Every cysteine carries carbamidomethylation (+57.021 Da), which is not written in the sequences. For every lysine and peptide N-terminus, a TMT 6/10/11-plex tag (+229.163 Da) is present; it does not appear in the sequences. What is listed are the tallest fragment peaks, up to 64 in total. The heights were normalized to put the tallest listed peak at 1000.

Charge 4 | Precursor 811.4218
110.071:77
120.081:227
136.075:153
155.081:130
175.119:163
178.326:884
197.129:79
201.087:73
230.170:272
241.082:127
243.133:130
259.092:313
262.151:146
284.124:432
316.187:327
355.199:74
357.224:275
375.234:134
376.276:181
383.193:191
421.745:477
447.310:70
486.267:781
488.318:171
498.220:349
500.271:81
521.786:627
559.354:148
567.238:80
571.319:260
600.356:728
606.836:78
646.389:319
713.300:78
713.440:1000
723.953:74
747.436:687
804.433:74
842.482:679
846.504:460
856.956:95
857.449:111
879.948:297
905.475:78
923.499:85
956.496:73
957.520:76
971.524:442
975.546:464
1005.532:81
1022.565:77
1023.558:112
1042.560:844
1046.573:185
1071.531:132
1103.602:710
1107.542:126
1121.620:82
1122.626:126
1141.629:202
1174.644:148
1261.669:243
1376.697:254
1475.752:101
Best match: EAGLLEEAVAGSGAPGEVDSAGAEVTSALLSR, 99%
Modified residues: only the fixed ones
Monoisotopic mass: 3241.6517 Da
Error: +2.0 ppm
Explained intensity: 65%
Bonds covered: 22 of 31
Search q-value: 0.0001
Protein: Transcription initiation factor TFIID subunit 5 (TAF5, Q15542)
Neutral mass: 3241.658 Da
Stretches of unproven order: E1-L4, A10-A14, P15-E17
Peak labels: {"internal PG": 155.081, "y1": 175.119, "internal EA": 201.087, "tag ion": 230.170, "internal EE-H2O": 241.082, "internal LE": 243.133, "internal EE": 259.092, "y2": 262.151, "internal PGE": 284.124, "y3-H2O": 357.224, "y3": 375.234, "internal PGEV": 383.193, "y4": 488.318, "internal PGEVD": 498.220, "y5": 559.354, "b4": 600.356, "y6": 646.389, "b5": 713.440, "y7": 747.436, "b6": 842.482, "y8": 846.504, "y18^2": 879.948, "b7": 971.524, "y9": 975.546, "b8": 1042.560, "y10": 1046.573, "y11": 1103.602, "b9": 1141.629, "y12": 1174.644, "y13": 1261.669, "y14": 1376.697, "y15": 1475.752}

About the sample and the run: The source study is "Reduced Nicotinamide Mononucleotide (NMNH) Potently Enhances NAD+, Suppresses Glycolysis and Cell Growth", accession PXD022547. The sample derives from Homo sapiens. Sample conditions: material: cultured cells. Protein cleavage by trypsin. These are HCD spectra acquired on Orbitrap Fusion Lumos.